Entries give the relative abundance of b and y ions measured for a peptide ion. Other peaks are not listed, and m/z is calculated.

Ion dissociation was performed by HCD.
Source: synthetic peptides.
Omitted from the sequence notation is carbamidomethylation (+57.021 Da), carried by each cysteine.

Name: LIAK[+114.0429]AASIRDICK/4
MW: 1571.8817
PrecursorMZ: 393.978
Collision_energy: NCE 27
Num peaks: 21
147.113 7 y1
227.175 14 b2
270.679 1 b4++
298.213 1 b3
307.143 7 y2
402.723 2 y6++
420.228 6 y3
425.899 5 y10+++
446.239 17 y7++
449.578 33 y11+++
481.758 27 y8++
487.273 11 y12+++
517.277 100 y9++
535.254 1 y4
638.346 12 y10++
673.864 10 y11++
691.356 2 y5
804.440 1 y6
891.472 3 y7
962.509 3 y8
1033.546 4 y9

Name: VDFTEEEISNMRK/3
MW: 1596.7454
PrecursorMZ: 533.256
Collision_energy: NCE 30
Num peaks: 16
147.113 32 y1
215.103 55 b2
303.214 4 y2
434.254 4 y3
503.753 16 y8++
548.297 18 y4
568.274 40 y9++
618.798 71 y10++
635.329 67 y5
692.332 100 y11++
748.413 41 y6
749.846 91 y12++
877.456 32 y7
1006.499 36 y8
1135.541 23 y9
1236.589 7 y10

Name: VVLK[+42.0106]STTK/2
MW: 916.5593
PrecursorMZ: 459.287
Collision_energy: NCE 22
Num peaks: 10
147.113 1 y1
199.144 39 b2
312.228 3 b3
360.219 20 y6++
409.753 6 y7++
436.240 7 y4
482.334 1 b4
606.346 17 y5
719.430 100 y6
818.498 10 y7

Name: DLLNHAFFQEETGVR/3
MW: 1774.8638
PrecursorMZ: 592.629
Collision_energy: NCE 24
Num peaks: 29
175.119 14 y1
216.632 4 y4++
229.118 26 b2
331.209 22 y3
342.202 4 b3
345.674 5 y6++
406.208 3 b7++
409.704 11 y7++
432.257 46 y4
479.743 14 b8++
483.238 16 y8++
543.772 14 b9++
561.299 57 y5
592.291 31 y10++
608.293 14 b10++
660.820 7 y11++
664.341 16 b6
672.815 5 b11++
690.342 100 y6
717.842 15 y12++
723.338 4 b12++
774.384 39 y13++
801.383 8 b14++
811.410 69 b7
818.400 29 y7
958.478 28 b8
965.469 8 y8
1086.537 13 b9
1112.537 4 y9

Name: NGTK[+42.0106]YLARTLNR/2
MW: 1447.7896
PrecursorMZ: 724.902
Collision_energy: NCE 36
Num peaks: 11
172.072 14 b2
175.119 100 y1
273.119 8 b3
289.162 12 y2
402.246 7 y3
443.225 13 b4
503.294 39 y4
588.846 10 y9++
639.370 14 y10++
946.510 29 b8
1274.685 50 b11

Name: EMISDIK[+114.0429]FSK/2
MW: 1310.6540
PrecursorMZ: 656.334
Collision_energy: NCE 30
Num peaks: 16
147.113 6 y1
234.145 10 y2
261.090 41 b2
368.721 1 y5++
374.174 5 b3
381.213 17 y3
469.751 7 y7++
526.293 11 y8++
576.233 2 b5
591.813 2 y9++
623.351 26 y4
736.435 19 y5
851.462 25 y6
938.494 100 y7
1051.578 44 y8
1182.619 1 y9

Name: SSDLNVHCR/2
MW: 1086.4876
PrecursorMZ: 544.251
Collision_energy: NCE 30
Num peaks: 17
175.071 12 b2
175.119 11 y1
290.098 64 b3
335.150 35 y2
343.164 17 y5++
399.706 31 y6++
403.182 7 b4
457.219 36 y7++
472.209 100 y3
500.735 17 y8++
517.225 13 b5
571.277 54 y4
616.294 8 b6
685.320 84 y5
753.353 7 b7
798.404 21 y6
913.431 24 y7

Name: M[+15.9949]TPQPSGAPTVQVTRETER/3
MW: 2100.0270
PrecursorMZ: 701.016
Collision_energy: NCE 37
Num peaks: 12
175.119 11 y1
249.090 7 b2
405.209 4 y3
534.252 2 y4
658.352 14 y11++
693.870 2 y12++
722.381 9 y13++
765.897 12 y14++
814.424 100 y15++
878.453 4 y16++
926.979 18 y17++
1315.696 1 y11

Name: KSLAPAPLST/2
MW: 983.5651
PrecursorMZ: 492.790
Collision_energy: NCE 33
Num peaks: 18
120.066 30 y1
207.098 35 y2
216.134 2 b2
249.158 2 b5++
284.676 2 b6++
329.218 3 b3
333.203 10 b7++
400.255 17 b4
417.234 14 y4
433.261 2 b9++
488.271 1 y5
497.308 2 b5
568.345 100 b6
585.324 3 y6
656.361 2 y7
665.398 4 b7
778.482 40 b8
865.514 8 b9

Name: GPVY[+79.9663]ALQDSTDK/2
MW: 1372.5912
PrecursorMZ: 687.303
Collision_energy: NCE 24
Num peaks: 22
147.113 11 y1
155.081 33 b2
254.150 34 b3
262.140 10 y2
363.187 8 y3
450.219 27 y4
497.180 51 b4
565.246 38 y5
568.217 34 b5
610.266 28 y10++
658.792 39 y11++
681.301 39 b6
693.305 58 y6
806.389 44 y7
809.359 22 b7
877.426 63 y8
924.386 20 b8
1011.418 4 b9
1112.466 2 b10
1120.456 100 y9
1219.524 32 y10
1227.493 10 b11

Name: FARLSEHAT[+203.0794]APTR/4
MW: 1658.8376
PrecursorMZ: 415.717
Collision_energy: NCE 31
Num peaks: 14
175.119 17 y1
187.113 4 y3++
276.167 3 y2
352.690 2 b6++
373.219 38 y3
375.214 4 b3
421.219 100 b7++
444.257 37 y4
456.738 35 b8++
481.251 1 y11+++
488.298 1 b4
575.330 9 b5
704.373 96 b6
841.432 10 b7